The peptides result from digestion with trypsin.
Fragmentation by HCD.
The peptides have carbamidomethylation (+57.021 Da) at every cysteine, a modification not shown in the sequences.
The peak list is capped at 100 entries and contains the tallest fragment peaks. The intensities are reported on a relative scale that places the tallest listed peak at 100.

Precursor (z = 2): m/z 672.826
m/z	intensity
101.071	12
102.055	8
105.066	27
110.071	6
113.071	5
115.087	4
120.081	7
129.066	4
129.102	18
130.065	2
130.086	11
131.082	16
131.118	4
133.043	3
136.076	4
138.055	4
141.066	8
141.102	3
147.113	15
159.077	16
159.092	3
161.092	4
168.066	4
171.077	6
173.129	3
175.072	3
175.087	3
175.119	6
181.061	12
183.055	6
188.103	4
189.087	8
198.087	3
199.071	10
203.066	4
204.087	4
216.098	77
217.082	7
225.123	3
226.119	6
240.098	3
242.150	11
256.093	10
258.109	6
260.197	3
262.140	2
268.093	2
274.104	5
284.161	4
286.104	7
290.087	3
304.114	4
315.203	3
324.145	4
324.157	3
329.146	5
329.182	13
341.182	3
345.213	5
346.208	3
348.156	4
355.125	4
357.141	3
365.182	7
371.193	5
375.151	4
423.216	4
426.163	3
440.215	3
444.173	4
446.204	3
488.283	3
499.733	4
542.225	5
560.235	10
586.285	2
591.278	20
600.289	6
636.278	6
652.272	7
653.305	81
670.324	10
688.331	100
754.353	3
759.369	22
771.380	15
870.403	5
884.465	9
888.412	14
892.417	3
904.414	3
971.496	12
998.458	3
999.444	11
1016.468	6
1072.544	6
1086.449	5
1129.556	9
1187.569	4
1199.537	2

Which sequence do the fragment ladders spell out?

Precursor m/z 672.826, charge 2+, neutral mass 1343.637 Da.

With water plus a proton (19.018) as the starting point, the y ladder from the C-terminus reads:
y1 147.113: +128.095 = K
y? 365.182: +218.069 = a gap that could be A + M(+15.99), or M + S
y? 591.278: +226.096 = a gap that could be E + P
y? 688.331: +97.053 = P
y? 759.369: +71.038 = A
y? 888.412: +129.043 = E
y? 1016.468: +128.056 = Q
y? 1129.556: +113.088 = L/I
From: last y ion; to: whole peptide (MH+); difference: 215.09 = a gap that could be N + T, or Q + S

b series, N-terminal end first, starting from the mass of a proton (1.007):
b2 216.098: +215.091 = a gap that could be N + T, or Q + S
b3 329.182: +113.084 = L/I
b5 586.285: +257.103 = a gap that could be A + W, or C(+57.02) + P, or E + Q

These steps get as far as <gap 215.091>LQEAP<gap 226.096><gap 218.069>K, leaving the gaps open. I and L are not distinguished.

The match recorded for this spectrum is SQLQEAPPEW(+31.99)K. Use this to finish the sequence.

The gap of 215.091 is SQ, calculated 215.091.
The gap of 226.096 is PE, calculated 226.095.
The gap of 218.069 is W(+31.99), calculated 218.069.
Calculated mass 1343.636 Da; observed 1343.637 Da.

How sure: 90%
Peaks accounted for: immonium Q 101.07 | immonium E 102.06 | y1-H2O 129.10 | y1-NH3 130.09 | y1 147.11 | immonium W 159.09 | a2 188.10 | b2-H2O 198.09 | b2-NH3 199.07 | b2 216.10 | internal QE-H2O 240.10 | internal QL 242.15 | internal QE 258.11 | internal PPE 324.16 | internal QEA 329.15 | b3 329.18 | y2-NH3 348.16 | y2 365.18 | internal LQE 371.19 | b4-NH3 440.22 | y8-H2O++ 499.73 | internal PPEW(+31.99) 542.23 | b5 586.29 | y4 591.28 | y5-H2O 670.32 | y5 688.33 | y6 759.37 | y7-H2O 870.40 | y7 888.41 | y8-H2O 998.46 | y8-NH3 999.44 | y8 1016.47 | y9 1129.56